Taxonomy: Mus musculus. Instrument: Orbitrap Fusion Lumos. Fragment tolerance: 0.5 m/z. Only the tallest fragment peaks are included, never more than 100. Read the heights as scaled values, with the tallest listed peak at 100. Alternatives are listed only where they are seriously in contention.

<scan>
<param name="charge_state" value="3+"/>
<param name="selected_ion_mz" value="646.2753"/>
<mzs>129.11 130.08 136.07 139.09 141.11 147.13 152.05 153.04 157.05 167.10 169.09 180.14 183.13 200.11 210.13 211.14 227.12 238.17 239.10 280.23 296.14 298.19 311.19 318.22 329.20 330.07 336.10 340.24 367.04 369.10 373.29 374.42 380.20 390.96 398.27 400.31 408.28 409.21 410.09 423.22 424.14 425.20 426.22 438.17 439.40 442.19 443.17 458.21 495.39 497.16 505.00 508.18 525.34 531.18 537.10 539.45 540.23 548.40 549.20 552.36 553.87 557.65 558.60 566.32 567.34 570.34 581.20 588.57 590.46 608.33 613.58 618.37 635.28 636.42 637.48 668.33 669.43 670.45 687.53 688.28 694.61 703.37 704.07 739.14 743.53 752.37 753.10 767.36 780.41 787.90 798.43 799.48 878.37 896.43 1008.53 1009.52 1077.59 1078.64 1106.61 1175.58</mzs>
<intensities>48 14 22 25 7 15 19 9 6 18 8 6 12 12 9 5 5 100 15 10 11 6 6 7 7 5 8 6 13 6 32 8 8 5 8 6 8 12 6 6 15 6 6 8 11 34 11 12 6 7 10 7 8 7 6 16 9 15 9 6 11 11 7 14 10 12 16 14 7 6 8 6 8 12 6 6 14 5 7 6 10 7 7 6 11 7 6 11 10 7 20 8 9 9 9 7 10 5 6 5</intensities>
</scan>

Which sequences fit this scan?
* S(ph)PAEAKS(ph)PIEVKS(ph)PEK (prob. 99%)

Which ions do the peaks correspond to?
147.13  y1
373.29  y3
668.33  y5
767.36  y6
896.43  y7
1106.61  y9
553.87  y9++
336.10  b3
635.28  b11++
129.11  y1-H2O
442.19  y4-H3PO4
570.34  y5-H3PO4
669.43  y6-H3PO4
798.43  y7-H3PO4
878.37  y7-H2O
1008.53  y9-H3PO4
1175.58  y10-H3PO4
588.57  y10-H3PO4++
752.37  y13-H3PO4++
787.90  y14-H3PO4++
167.10  b2-H3PO4
238.17  b3-H3PO4
438.17  b5-H3PO4
566.32  b6-H3PO4
367.04  b4-H3PO4 or b7-H3PO4++
505.00  y9-H3PO4++ or y8++
374.42  y3 M+1
443.17  y4-H3PO4 M+1
670.45  y6-H3PO4 M+1
799.48  y7-H3PO4 M+1

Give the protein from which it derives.
Neurofilament heavy polypeptide (Nefh, P19246), residues 757 to 772.